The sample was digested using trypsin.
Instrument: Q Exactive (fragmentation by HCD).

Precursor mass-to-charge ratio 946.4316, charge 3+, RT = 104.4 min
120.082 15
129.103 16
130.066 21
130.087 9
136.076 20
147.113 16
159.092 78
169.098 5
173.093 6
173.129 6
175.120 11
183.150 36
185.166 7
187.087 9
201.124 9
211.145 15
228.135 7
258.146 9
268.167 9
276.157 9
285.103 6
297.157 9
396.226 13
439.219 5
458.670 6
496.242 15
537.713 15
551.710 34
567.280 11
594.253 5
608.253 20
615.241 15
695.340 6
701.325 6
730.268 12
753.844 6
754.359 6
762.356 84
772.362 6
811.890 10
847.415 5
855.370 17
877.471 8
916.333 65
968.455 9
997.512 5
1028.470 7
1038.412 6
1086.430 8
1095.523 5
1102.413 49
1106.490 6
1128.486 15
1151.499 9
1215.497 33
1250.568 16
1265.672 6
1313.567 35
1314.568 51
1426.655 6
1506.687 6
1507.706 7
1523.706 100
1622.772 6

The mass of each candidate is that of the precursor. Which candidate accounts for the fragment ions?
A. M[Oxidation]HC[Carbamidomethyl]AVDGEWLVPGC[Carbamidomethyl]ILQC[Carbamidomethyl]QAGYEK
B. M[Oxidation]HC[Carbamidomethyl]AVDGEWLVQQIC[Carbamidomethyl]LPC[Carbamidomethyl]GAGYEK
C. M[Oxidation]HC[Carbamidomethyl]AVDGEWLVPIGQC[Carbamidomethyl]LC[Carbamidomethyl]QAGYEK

Answer: C
Matched b and y ions stand at 22 for A, 19 for B and 25 for C.

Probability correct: 0.90
Assigned peaks:
129.103	y1-H2O
130.087	y1-NH3
136.076	imm. Y
147.113	y1
159.092	imm. W
183.150	PI-CO internal
211.145	PI internal
258.146	y2-H2O
268.167	PIG internal
276.157	y2
285.103	b2
396.226	PIGQ internal
439.219	y3
458.670	b8(2+)
496.242	y4
551.710	b9(2+)
567.280	y5
608.253	b10(2+)
615.241	b5
695.340	y6
730.268	b6
753.844	b13-H2O(2+)
762.356	y13(2+)
811.890	y14(2+)
855.370	y7
916.333	b8
968.455	y8
1038.412	b9-CH4SO
1102.413	b9
1128.486	y9
1151.499	b10-CH4SO
1215.497	b10
1250.568	b11-CH4SO
1313.567	y11
1314.568	b11
1426.655	y12
1506.687	b13-H2O
1523.706	y13
1622.772	y14